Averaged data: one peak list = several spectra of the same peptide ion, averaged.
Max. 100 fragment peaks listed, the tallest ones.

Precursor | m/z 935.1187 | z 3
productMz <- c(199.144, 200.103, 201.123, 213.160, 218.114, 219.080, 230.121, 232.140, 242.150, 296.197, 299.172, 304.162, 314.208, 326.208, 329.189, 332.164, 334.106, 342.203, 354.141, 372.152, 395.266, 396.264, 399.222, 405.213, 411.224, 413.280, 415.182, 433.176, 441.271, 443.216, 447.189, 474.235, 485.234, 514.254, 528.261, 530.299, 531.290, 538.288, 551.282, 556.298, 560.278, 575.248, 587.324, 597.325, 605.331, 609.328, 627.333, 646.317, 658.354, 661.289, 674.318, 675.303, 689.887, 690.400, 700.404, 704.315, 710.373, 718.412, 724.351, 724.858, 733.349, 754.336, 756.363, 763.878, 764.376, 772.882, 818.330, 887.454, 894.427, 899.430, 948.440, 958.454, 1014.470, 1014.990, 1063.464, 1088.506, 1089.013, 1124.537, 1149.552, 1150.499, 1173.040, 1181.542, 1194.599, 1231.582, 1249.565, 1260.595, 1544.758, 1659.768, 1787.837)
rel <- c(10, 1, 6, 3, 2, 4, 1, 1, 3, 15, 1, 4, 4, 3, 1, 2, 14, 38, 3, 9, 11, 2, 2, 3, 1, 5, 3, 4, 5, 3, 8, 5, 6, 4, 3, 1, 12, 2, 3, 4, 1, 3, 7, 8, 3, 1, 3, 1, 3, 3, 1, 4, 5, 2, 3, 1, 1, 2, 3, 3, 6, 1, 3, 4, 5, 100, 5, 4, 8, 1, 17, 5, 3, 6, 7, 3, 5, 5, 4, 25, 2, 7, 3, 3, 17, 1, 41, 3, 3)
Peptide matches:
1) LDLVDAM(+15.99)IQGADPK(+71.04)VSDSQSDQVER | very strong
Formula: C115H191N33O46S | Intensity explained: 42% | Protein: Dihydroxy-acid dehydratase (ilvD, P05791) | Protein's organism: Escherichia coli | Order not shown by the fragments: L1-L3, M7-I8, Q9-P13, S18-Q19, Q22-V23, E24-R25
What each peak is:
mz,ion
304.162,y2
531.290,y4
646.317,y5
733.349,y6
948.440,y8
1063.464,y9
1150.499,y10
1249.565,y11
724.858,y12++
1089.013,y19++
1124.537,y20++
1231.582,y22++
342.203,b3
441.271,b4
556.298,b5
627.333,b6
887.454,b8
764.376,y13-H2O++
1173.040,y21-H2O++
538.288,b5-H2O
609.328,b6-H2O
710.373,b7-CH4SO
756.363,b7-H2O
1194.599,b12-CH4SO
201.123,a2
314.208,a3
413.280,a4
299.172,internal IQG
332.164,internal AM(+15.99)I
334.106,internal DAM(+15.99)
372.152,internal QGAD
396.264,internal PK(+71.04)V
399.222,internal LVDA
433.176,internal VDAM(+15.99)
443.216,internal DLVD
447.189,internal DAM(+15.99)I

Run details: The specimen is from Escherichia coli. Method used for fragmentation: HCD.